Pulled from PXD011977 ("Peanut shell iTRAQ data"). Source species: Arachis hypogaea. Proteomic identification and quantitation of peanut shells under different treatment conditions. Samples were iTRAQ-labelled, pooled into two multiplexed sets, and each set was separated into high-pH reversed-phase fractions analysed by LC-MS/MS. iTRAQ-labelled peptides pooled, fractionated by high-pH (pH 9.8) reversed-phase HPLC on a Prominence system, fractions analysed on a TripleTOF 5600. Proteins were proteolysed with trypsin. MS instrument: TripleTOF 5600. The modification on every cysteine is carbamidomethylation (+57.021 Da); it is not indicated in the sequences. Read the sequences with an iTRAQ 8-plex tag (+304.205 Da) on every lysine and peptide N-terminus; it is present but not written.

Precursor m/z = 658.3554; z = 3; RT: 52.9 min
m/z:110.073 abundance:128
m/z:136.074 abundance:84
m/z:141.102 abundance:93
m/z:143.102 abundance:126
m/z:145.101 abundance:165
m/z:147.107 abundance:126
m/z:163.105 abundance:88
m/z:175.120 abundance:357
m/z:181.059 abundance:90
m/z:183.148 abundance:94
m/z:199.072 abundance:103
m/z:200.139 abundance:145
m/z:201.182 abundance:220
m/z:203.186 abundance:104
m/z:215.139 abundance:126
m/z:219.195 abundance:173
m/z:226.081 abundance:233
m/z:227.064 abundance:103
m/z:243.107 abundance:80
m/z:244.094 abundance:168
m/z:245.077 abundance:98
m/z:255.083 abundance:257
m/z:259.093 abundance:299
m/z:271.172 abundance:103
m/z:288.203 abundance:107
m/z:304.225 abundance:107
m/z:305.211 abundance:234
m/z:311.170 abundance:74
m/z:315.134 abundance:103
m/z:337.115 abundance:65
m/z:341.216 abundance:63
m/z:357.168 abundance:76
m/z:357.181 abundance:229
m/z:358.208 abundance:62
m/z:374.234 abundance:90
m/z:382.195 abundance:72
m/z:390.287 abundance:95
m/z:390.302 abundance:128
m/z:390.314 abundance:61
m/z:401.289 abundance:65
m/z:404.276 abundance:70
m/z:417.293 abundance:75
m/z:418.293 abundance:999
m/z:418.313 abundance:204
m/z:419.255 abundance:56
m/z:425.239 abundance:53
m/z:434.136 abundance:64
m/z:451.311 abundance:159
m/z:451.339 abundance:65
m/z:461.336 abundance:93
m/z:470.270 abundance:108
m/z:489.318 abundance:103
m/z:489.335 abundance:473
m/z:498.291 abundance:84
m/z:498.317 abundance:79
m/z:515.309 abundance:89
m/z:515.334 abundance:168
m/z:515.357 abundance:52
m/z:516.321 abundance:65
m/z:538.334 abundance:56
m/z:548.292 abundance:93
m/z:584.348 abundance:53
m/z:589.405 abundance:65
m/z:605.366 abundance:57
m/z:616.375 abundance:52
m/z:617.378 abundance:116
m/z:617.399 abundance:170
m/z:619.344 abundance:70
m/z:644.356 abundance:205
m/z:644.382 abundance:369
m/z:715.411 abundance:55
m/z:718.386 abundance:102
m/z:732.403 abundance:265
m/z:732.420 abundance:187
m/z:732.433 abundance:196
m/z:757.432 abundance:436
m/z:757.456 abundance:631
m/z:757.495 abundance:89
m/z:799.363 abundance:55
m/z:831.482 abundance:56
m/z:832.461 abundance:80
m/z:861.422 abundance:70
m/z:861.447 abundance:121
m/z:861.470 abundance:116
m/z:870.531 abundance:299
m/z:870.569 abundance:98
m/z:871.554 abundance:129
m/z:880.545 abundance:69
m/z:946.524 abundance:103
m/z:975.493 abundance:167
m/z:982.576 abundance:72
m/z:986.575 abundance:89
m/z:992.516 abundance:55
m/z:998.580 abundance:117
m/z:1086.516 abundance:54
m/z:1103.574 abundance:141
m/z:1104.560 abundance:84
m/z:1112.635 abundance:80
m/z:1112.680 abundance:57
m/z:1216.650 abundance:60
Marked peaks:
- y1+ +R, 175.120
- y2+ +L, 288.203
- y3+ +I, 401.289
- y4+ +N, 515.334
- y5+ +E, 644.382
- y6+ +L, 757.456
- y7+ +L, 870.531
- y8+ +Q, 998.580
- y9+ +N, 1112.635
- b1+ +L, 418.293
- b2+ +A, 489.335
- b3+ +Q, 617.399
- b4+ +D, 732.420
- b5+ +E, 861.470
- b6+ +N, 975.493
- b7+ +Q, 1103.574
- b8+ +L, 1216.650
- y2-NH3+, 271.172
- b7-NH3+, 1086.516
- a1+, 390.302
- a2+, 461.336
- a3+, 589.405
- int NIL, 341.216
- tag ion, 305.211
Call: LAQDENQLLENILR (prob. 99%)
Mods: only the fixed ones
Chemical formula: C78[13C]7H145N24[15N]O28
Monoisotopic mass: 1972.0896 Da
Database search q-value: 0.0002
Residues the ladder does not order: none